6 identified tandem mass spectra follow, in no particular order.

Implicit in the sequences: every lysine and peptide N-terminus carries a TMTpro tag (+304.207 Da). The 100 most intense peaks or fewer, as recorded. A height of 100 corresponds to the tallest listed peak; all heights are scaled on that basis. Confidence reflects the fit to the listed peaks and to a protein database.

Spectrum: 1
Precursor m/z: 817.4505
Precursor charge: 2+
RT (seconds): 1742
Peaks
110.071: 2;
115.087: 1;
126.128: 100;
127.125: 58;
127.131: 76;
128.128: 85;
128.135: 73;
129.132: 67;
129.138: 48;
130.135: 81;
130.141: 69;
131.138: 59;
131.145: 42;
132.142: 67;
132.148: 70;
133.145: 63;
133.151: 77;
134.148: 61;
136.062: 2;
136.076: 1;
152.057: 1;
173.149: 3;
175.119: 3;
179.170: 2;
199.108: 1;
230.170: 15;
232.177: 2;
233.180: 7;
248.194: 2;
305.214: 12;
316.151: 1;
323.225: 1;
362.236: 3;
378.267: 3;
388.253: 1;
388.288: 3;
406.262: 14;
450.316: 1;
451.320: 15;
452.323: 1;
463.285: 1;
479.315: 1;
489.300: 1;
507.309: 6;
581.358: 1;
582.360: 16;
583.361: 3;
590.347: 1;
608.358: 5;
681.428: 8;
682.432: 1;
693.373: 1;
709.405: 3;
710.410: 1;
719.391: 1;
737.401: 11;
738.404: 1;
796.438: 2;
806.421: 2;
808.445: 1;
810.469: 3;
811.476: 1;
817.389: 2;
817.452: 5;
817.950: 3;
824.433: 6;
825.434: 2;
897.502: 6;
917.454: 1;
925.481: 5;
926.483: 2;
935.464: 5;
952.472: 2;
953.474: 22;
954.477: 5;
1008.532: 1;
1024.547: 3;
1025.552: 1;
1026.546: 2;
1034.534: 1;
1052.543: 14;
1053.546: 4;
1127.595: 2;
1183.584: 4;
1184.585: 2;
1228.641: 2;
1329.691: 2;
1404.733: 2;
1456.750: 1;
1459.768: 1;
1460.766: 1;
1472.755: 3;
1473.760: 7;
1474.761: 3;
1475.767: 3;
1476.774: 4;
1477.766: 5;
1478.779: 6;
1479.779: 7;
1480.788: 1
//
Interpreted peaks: 451.320 = y1 | 582.360 = y2 | 681.428 = y3 | 810.469 = y4 | 897.502 = y5 | 1026.546 = y6 | 1127.595 = y7 | 1228.641 = y8 | 406.262 = b1 | 507.309 = b2 | 608.358 = b3 | 737.401 = b4 | 824.433 = b5 | 953.474 = b6 | 1052.543 = b7 | 1183.584 = b8 | 1008.532 = y6-H2O | 489.300 = b2-H2O | 590.347 = b3-H2O | 719.391 = b4-H2O | 806.421 = b5-H2O | 935.464 = b6-H2O | 1034.534 = b7-H2O | 378.267 = a1 | 479.315 = a2 | 709.405 = a4 | 796.438 = a5 | 925.481 = a6 | 1024.547 = a7 | 808.445 = prec-H2O++ | 817.452 = prec++ | 316.151 = SEV internal | 305.214 = whole tag | 126.128 = reporter ion | 127.125 = reporter ion | 127.131 = reporter ion | 128.128 = reporter ion | 128.135 = reporter ion | 129.132 = reporter ion | 129.138 = reporter ion | 130.135 = reporter ion | 130.141 = reporter ion | 131.138 = reporter ion | 131.145 = reporter ion | 132.142 = reporter ion | 132.148 = reporter ion | 133.145 = reporter ion | 133.151 = reporter ion | 134.148 = reporter ion | 452.323 = y1 iso1 | 583.361 = y2 iso1 | 682.432 = y3 iso1 | 710.410 = a4 iso1 | 738.404 = b4 iso1 | 811.476 = y4 iso1 | 817.950 = prec++ iso1 | 825.434 = b5 iso1 | 926.483 = a6 iso1 | 954.477 = b6 iso1 | 1025.552 = a7 iso1 | 1053.546 = b7 iso1 | 1184.585 = b8 iso1
Rank 1: TTTESEVMK (99%)
Calculated monoisotopic mass: 1632.8890 Da; Protein: C-1-tetrahydrofolate synthase, cytoplasmic (MTHFD1, P11586); Order taken from the database: none

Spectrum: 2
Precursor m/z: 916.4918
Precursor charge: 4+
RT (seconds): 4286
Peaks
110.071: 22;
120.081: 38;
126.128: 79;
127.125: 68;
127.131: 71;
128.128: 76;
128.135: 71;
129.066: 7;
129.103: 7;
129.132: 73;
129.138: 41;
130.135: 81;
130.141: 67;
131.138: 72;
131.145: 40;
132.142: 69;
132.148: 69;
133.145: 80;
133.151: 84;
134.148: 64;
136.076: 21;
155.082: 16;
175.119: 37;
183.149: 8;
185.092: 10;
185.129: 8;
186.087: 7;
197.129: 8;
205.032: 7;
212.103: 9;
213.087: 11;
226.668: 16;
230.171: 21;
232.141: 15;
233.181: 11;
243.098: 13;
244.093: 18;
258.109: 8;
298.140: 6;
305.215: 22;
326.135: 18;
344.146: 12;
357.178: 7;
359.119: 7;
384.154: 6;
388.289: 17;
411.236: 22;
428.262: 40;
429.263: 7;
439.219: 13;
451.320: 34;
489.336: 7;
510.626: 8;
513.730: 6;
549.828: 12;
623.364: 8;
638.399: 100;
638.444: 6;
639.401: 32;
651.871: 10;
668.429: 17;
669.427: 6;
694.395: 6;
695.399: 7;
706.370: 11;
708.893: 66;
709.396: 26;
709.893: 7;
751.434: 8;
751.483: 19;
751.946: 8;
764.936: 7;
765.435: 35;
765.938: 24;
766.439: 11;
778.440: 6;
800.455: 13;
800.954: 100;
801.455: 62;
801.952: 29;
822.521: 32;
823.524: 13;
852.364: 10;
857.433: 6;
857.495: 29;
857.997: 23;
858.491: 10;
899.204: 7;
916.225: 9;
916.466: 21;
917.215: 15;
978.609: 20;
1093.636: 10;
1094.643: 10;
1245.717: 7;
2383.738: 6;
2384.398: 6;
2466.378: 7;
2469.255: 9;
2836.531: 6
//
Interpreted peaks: 175.119 = y1 | 428.262 = y4 | 638.399 = y6 | 751.483 = y7 | 822.521 = y8 | 978.609 = y10 | 1093.636 = y11 | 549.828 = b4++ | 1245.717 = b5 | 623.364 = b5++ | 651.871 = b6++ | 708.893 = b7++ | 765.435 = b8++ | 800.954 = b9++ | 857.495 = b10++ | 411.236 = y4-NH3 | 129.066 = AG internal | 155.082 = PG internal | 185.129 = LA internal | 186.087 = GQ internal | 244.093 = DQ internal | 258.109 = QE internal | 357.178 = IDQ internal | 359.119 = DQD internal | 120.081 = imm. F | 305.215 = whole tag | 126.128 = reporter ion | 127.125 = reporter ion | 127.131 = reporter ion | 128.128 = reporter ion | 128.135 = reporter ion | 129.132 = reporter ion | 129.138 = reporter ion | 130.135 = reporter ion | 130.141 = reporter ion | 131.138 = reporter ion | 131.145 = reporter ion | 132.142 = reporter ion | 132.148 = reporter ion | 133.145 = reporter ion | 133.151 = reporter ion | 134.148 = reporter ion | 429.263 = y4 iso1 | 639.401 = y6 iso1 | 709.396 = b7++ iso1 | 709.893 = b7++ iso2 | 765.938 = b8++ iso1 | 766.439 = b8++ iso2 | 801.455 = b9++ iso1 | 801.952 = b9++ iso2 | 823.524 = y8 iso1 | 857.997 = b10++ iso1 | 1094.643 = y11 iso1
Rank 1: KMTEFGNLALIDQDAGQEDGVAIPLPGVR (99%)
Calculated monoisotopic mass: 3661.9635 Da; Protein: Periodic tryptophan protein 2 homolog (PWP2, Q15269); Order taken from the database: K1-E4, I11-E18, G20-V21, P24-L25, P26-V28

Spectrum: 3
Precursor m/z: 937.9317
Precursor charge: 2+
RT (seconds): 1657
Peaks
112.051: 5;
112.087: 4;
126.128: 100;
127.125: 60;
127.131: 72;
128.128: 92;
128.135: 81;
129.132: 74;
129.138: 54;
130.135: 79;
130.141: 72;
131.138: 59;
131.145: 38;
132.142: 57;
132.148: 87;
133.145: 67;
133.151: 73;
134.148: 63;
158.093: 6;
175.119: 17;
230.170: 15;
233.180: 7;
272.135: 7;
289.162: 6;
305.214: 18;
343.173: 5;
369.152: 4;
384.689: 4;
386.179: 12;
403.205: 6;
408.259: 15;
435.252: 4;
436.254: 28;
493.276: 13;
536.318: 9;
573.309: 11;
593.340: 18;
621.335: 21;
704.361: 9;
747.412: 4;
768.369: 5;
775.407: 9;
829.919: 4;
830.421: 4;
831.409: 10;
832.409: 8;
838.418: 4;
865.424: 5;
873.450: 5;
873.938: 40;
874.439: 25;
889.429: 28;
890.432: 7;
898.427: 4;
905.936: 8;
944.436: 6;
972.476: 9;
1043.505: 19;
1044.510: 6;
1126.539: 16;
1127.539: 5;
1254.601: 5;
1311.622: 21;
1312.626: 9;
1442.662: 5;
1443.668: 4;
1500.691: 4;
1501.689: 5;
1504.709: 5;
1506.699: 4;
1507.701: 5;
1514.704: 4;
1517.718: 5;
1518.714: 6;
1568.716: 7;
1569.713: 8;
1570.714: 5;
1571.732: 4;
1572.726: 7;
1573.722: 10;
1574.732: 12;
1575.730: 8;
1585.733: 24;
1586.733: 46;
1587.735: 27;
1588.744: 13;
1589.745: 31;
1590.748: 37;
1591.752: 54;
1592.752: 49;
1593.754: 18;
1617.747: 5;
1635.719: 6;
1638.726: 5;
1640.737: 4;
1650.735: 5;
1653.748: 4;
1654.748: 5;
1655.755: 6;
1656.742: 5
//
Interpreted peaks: 175.119 = y1 | 289.162 = y2 | 403.205 = y3 | 573.309 = y5 | 889.429 = y9 | 436.254 = b1 | 493.276 = b2 | 621.335 = b3 | 768.369 = b4 | 158.093 = y1-NH3 | 272.135 = y2-NH3 | 386.179 = y3-NH3 | 1043.505 = y11-CH4SO | 775.407 = b5-CH4SO | 408.259 = a1 | 593.340 = a3 | 905.936 = prec-CH4SO++ | 112.087 = imm. R-NH3 | 305.214 = whole tag | 126.128 = reporter ion | 127.125 = reporter ion | 127.131 = reporter ion | 128.128 = reporter ion | 128.135 = reporter ion | 129.132 = reporter ion | 129.138 = reporter ion | 130.135 = reporter ion | 130.141 = reporter ion | 131.138 = reporter ion | 131.145 = reporter ion | 132.142 = reporter ion | 132.148 = reporter ion | 133.145 = reporter ion | 133.151 = reporter ion | 134.148 = reporter ion | 890.432 = y9 iso1 | 1044.510 = y11-CH4SO iso1
Rank 1: MGQM[Oxidation]AM[Oxidation]GGAMGINNR (99%)
Calculated monoisotopic mass: 1873.8592 Da; Protein: Non-POU domain-containing octamer-binding protein (NONO, Q15233); Order taken from the database: A5-M6, G7-M10, G11-I12

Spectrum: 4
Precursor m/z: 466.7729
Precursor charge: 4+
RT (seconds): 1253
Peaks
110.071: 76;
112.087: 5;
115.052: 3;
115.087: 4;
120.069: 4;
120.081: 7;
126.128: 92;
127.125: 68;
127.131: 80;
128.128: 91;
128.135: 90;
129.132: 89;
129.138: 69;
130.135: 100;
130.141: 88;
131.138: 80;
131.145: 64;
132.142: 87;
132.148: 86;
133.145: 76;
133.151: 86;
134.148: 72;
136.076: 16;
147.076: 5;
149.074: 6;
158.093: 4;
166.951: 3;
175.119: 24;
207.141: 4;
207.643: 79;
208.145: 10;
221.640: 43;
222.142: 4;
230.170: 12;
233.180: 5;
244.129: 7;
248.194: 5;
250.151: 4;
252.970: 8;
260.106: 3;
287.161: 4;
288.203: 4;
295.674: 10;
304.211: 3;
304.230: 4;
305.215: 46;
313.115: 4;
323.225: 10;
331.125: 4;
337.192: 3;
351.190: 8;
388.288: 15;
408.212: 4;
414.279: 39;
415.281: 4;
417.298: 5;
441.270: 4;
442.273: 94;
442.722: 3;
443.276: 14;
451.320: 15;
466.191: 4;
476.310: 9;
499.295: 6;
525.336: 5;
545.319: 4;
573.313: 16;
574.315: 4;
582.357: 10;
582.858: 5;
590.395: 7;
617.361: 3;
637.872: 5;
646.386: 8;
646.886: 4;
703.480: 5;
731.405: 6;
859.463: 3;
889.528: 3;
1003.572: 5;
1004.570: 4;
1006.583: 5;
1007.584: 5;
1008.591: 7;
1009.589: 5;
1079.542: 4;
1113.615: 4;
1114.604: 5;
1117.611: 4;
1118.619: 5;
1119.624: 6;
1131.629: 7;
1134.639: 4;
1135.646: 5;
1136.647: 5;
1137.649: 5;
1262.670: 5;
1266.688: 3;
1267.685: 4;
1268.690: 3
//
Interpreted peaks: 451.320 = y1 | 304.211 = y2++ | 417.298 = y4++ | 525.336 = y6++ | 582.357 = y7++ | 646.386 = y8++ | 442.273 = b1 | 221.640 = b1++ | 573.313 = b2 | 287.161 = b2++ | 351.190 = b3++ | 408.212 = b4++ | 590.395 = y2-NH3 | 703.480 = y3-NH3 | 637.872 = y8-NH3++ | 442.722 = b5-H2O++ | 414.279 = a1 | 545.319 = a2 | 260.106 = MQ internal | 313.115 = NSE-H2O internal | 331.125 = NSE internal | 110.071 = imm. H | 112.087 = imm. R-NH3 | 305.215 = whole tag | 126.128 = reporter ion | 127.125 = reporter ion | 127.131 = reporter ion | 128.128 = reporter ion | 128.135 = reporter ion | 129.132 = reporter ion | 129.138 = reporter ion | 130.135 = reporter ion | 130.141 = reporter ion | 131.138 = reporter ion | 131.145 = reporter ion | 132.142 = reporter ion | 132.148 = reporter ion | 133.145 = reporter ion | 133.151 = reporter ion | 134.148 = reporter ion | 222.142 = b1++ iso1 | 415.281 = a1 iso1 | 443.276 = b1 iso1 | 574.315 = b2 iso1 | 582.858 = y7++ iso1 | 646.886 = y8++ iso1
Rank 1: HMQNSEIIRK (99%)
Calculated monoisotopic mass: 1863.0646 Da; Protein: Cohesin subunit SA-2 (STAG2, Q8N3U4); Order taken from the database: S5-E6

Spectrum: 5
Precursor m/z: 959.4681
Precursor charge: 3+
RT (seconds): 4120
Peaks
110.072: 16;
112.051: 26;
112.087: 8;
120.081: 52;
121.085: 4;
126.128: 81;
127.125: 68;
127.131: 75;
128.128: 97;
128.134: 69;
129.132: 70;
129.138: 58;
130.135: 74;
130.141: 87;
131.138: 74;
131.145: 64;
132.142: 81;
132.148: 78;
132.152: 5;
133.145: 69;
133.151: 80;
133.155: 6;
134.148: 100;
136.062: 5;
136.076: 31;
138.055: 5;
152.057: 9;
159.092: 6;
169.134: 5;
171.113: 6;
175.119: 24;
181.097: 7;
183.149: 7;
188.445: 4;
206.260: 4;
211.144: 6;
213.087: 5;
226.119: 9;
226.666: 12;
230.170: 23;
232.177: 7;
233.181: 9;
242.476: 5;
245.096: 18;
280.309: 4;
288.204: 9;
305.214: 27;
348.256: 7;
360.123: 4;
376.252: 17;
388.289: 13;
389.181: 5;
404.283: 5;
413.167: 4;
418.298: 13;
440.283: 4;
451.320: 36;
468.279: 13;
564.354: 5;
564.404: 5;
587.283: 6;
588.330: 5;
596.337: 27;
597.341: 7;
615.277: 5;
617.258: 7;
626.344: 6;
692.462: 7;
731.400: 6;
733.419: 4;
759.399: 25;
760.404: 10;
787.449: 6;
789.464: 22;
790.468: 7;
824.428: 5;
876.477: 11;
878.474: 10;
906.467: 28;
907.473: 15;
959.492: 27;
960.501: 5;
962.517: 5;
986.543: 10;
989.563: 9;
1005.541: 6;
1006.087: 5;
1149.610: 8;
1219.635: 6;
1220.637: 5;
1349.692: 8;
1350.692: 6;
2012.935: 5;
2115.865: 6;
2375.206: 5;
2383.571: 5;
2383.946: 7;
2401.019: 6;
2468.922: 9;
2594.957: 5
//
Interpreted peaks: 175.119 = y1 | 288.204 = y2 | 564.354 = y4 | 789.464 = y6 | 468.279 = b1 | 596.337 = b2 | 759.399 = b3 | 906.467 = b4 | 1005.541 = b5 | 1219.635 = b7 | 986.543 = y8-CH4SO | 1149.610 = y9-CH4SO | 1349.692 = y11-CH4SO | 440.283 = a1 | 731.400 = a3 | 878.474 = a4 | 360.123 = DPM[Oxidation] internal | 389.181 = PQY internal | 112.087 = imm. R-NH3 | 120.081 = imm. F | 136.076 = imm. Y | 305.214 = whole tag | 126.128 = reporter ion | 127.125 = reporter ion | 127.131 = reporter ion | 128.128 = reporter ion | 128.134 = reporter ion | 129.132 = reporter ion | 129.138 = reporter ion | 130.135 = reporter ion | 130.141 = reporter ion | 131.138 = reporter ion | 131.145 = reporter ion | 132.142 = reporter ion | 132.148 = reporter ion | 132.152 = reporter ion | 133.145 = reporter ion | 133.151 = reporter ion | 133.155 = reporter ion | 134.148 = reporter ion | 121.085 = imm. F iso1 | 597.341 = b2 iso1 | 760.404 = b3 iso1 | 790.468 = y6 iso1 | 907.473 = b4 iso1 | 1220.637 = b7 iso1 | 1350.692 = y11-CH4SO iso1
Rank 1: YQYFVVDPM[Oxidation]AEYNM[Oxidation]PQYILR (99%)
Calculated monoisotopic mass: 2875.3886 Da; Order taken from the database: V6-D7, P8-M14, P15-Q16, Y17-I18

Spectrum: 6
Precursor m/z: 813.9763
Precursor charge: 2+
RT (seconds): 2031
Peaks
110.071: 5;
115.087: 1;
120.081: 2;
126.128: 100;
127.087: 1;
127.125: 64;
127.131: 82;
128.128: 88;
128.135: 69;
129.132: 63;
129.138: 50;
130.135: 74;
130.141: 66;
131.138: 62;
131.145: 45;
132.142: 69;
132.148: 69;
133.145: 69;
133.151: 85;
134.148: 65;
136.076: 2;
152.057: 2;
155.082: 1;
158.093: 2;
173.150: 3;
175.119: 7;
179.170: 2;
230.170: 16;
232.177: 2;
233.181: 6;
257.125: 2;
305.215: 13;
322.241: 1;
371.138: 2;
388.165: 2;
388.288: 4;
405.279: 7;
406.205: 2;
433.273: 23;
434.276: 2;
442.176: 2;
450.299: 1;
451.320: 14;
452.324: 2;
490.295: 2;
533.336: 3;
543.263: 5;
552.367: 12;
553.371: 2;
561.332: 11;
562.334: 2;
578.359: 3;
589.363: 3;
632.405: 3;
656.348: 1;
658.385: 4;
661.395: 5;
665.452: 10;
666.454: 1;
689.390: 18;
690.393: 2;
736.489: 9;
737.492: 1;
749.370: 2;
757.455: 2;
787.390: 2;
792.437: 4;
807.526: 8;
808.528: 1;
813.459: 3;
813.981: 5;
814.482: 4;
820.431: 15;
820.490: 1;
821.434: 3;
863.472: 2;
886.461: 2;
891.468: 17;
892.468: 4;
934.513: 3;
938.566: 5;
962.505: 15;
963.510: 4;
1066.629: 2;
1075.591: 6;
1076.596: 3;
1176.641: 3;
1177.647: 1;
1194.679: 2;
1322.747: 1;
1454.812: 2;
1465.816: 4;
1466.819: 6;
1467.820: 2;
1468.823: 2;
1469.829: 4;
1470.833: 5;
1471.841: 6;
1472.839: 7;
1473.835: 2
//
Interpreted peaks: 451.320 = y1 | 552.367 = y2 | 665.452 = y3 | 736.489 = y4 | 807.526 = y5 | 938.566 = y6 | 1066.629 = y7 | 1194.679 = y8 | 433.273 = b1 | 561.332 = b2 | 689.390 = b3 | 820.431 = b4 | 891.468 = b5 | 962.505 = b6 | 1075.591 = b7 | 1176.641 = b8 | 405.279 = a1 | 533.336 = a2 | 661.395 = a3 | 792.437 = a4 | 863.472 = a5 | 934.513 = a6 | 813.981 = prec++ | 257.125 = QQ internal | 388.165 = QQM internal | 305.215 = whole tag | 126.128 = reporter ion | 127.125 = reporter ion | 127.131 = reporter ion | 128.128 = reporter ion | 128.135 = reporter ion | 129.132 = reporter ion | 129.138 = reporter ion | 130.135 = reporter ion | 130.141 = reporter ion | 131.138 = reporter ion | 131.145 = reporter ion | 132.142 = reporter ion | 132.148 = reporter ion | 133.145 = reporter ion | 133.151 = reporter ion | 134.148 = reporter ion | 434.276 = b1 iso1 | 452.324 = y1 iso1 | 553.371 = y2 iso1 | 562.334 = b2 iso1 | 666.454 = y3 iso1 | 690.393 = b3 iso1 | 737.492 = y4 iso1 | 808.528 = y5 iso1 | 814.482 = prec++ iso1 | 821.434 = b4 iso1 | 892.468 = b5 iso1 | 963.510 = b6 iso1 | 1076.596 = b7 iso1 | 1177.647 = b8 iso1
Rank 1: QQQMAALTK (99%)
Calculated monoisotopic mass: 1625.9420 Da; Protein: Structural maintenance of chromosomes flexible hinge domain-containing protein 1 (SMCHD1, A6NHR9); Order taken from the database: none

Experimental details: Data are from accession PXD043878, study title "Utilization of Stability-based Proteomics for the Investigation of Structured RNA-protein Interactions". The sample is from Homo sapiens. Experimental condition: strain: LNCaP; material: nuclear lysate. Proteolytic enzyme: trypsin. The measurements used Orbitrap Exploris 480 as the mass spectrometer and HCD for fragmentation.